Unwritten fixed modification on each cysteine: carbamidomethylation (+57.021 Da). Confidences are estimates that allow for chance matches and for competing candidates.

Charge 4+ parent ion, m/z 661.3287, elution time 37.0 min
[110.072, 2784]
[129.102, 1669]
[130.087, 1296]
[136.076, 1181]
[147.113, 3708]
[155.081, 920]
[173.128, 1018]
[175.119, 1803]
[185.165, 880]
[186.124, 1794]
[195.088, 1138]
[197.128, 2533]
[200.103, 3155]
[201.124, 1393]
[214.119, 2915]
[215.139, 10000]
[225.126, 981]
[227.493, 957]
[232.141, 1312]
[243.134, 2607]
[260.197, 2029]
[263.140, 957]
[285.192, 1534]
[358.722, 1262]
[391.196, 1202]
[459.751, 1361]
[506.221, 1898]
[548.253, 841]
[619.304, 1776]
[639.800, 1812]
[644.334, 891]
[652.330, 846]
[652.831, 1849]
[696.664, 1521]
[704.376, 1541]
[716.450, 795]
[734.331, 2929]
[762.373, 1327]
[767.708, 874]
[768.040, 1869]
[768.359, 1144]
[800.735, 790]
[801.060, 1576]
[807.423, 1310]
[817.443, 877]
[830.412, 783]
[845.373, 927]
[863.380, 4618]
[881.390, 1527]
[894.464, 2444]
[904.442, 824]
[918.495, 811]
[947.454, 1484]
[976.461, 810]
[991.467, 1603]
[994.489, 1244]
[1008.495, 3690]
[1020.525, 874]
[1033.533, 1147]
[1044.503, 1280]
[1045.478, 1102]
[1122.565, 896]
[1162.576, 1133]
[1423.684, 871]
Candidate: EIVNVGHSFHVNFEDSDNRSVLK
How sure: almost certain, 99%
Not ruled out: none
Monoisotopic mass: 2641.2885 Da; Mass error: -1.1 ppm; Matched intensity: 38%; Cleavages seen: 12 of 22; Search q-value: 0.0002; Observed mass: 2641.286 Da
Fragment ions: a2 (215.139), y1 (147.113), Imm-H (110.072), b2 (243.134), y2 (260.197), y20^3+ 13C (768.040), y1-H2O (129.102), y18^3+ (696.664), y16^2+ (947.454), y8^2+ (459.751), y1-NH3 (130.087), y18^2+ (1044.503), y6^2+ (358.722), y9 (1033.533), y10 (1162.576), b2-H2O (225.126), y20^3+ (767.708), y12 (1423.684), y8 (918.495), y6 (716.450), y21^3+ (800.735), y14^2+ (830.412)
Apparently also in the isolation window: ELEGHISDLQEDLDSER (3+), giving y1 (175.119), y3 (391.196), y4 (506.221), y5 (619.304), y6 (734.331), y7 (863.380), b9 (994.489)

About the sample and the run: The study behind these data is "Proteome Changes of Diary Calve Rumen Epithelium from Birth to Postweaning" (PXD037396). The sample was sourced from Bos taurus. Recorded for this sample: strain: Holstein; material: rumen epithelium. For digestion, trypsin was used. Instrument = Q Exactive HF; fragmentation = HCD.